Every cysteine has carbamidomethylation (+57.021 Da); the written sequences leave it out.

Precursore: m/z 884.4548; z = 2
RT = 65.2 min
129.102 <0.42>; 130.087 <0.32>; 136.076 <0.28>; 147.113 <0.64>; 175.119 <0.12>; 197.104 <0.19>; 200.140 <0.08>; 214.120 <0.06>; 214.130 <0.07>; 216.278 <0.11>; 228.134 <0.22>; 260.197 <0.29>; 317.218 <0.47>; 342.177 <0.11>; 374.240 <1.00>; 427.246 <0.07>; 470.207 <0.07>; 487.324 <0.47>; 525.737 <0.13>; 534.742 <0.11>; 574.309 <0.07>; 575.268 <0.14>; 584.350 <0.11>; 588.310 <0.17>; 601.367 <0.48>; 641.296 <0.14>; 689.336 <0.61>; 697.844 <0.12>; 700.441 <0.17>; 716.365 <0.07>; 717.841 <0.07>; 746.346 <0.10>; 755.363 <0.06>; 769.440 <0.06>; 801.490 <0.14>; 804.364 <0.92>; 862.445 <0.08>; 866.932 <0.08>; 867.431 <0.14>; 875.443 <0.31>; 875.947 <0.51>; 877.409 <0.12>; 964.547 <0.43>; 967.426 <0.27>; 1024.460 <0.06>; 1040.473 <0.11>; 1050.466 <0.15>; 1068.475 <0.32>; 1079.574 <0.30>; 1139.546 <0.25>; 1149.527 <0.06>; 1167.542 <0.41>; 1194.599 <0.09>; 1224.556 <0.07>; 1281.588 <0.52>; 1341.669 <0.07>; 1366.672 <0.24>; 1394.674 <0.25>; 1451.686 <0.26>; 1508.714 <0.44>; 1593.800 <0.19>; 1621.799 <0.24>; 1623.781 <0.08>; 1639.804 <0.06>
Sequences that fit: {"GRVNFDDYTVNLGGLK": "confident"}
Mods: none
Formula: C78H122N22O25
Calculated mass: 1766.8951 Da
Precursor mass error: -0.1 ppm
Matched intensity: 89%
Cleavages seen: 13 of 15
Species: Mus musculus
Residues the ladder does not order: G1-R2, V3-N4
Ion assignments:
- 129.10: y1-H2O
- 130.09: y1-NH3
- 136.08: Imm-Y
- 147.11: y1
- 197.10: b2-NH3
- 200.14: internal NL-CO
- 214.12: internal VN
- 214.13: b2
- 228.13: internal NL
- 260.20: y2
- 317.22: y3
- 342.18: internal NLGG
- 374.24: y4
- 427.25: b4
- 487.32: y5
- 525.74: b9-H2O++
- 534.74: b9++
- 574.31: b5
- 575.27: b10-H2O++
- 601.37: y6
- 641.30: b11++
- 689.34: b6
- 697.84: b12++
- 700.44: y7
- 717.84: b13-NH3++
- 746.35: b14-NH3++
- 801.49: y8
- 804.36: b7
- 875.44: prec-H2O++
- 875.95: prec-NH3++
- 964.55: y9
- 967.43: b8
- 1050.47: b9-H2O
- 1068.48: b9
- 1079.57: y10
- 1139.55: a10
- 1149.53: b10-H2O
- 1167.54: b10
- 1194.60: y11
- 1281.59: b11
- 1341.67: y12
- 1366.67: a12
- 1394.67: b12
- 1451.69: b13
- 1508.71: b14
- 1593.80: a15
- 1621.80: b15

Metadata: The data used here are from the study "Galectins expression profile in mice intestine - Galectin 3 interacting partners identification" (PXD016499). The sample was obtained from Mus musculus. Recorded for this sample: strain: C57BL/6; material: jejunum enterocytes. Digestion protease: trypsin. Spectra were acquired by HCD fragmentation.